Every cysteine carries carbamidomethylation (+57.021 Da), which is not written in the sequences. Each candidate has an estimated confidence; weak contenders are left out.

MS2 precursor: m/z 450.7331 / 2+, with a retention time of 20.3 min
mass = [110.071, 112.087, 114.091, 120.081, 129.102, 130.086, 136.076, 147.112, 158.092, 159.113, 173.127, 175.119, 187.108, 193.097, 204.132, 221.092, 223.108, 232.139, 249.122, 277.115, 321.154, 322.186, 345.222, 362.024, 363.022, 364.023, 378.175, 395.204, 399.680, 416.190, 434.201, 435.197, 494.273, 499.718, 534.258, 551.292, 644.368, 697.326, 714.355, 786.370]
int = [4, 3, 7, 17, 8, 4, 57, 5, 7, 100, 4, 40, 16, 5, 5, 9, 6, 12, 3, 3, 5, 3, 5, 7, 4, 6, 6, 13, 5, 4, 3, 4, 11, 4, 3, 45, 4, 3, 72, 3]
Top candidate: SVYGVGYR
Chance of being right: 98%
Alternatives: none close
Monoisotopic mass: 899.4501 Da; Intensity explained: 75%; Residues whose order the peaks leave open: S1-V2, G6-Y7
Assignments:
112.087	imm. R-NH3
136.076	imm. Y
158.092	y(1)-NH3
159.113	a(2)
175.119	y(1)
187.108	b(2)
193.097	internal YG-CO
221.092	internal YG
321.154	y(2)-NH3
378.175	y(3)-NH3
395.204	y(3)
494.273	y(4)
551.292	y(5)
697.326	y(6)-NH3
714.355	y(6)

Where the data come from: The enzyme used for digestion was trypsin. Run on Q Exactive, fragmented with HCD.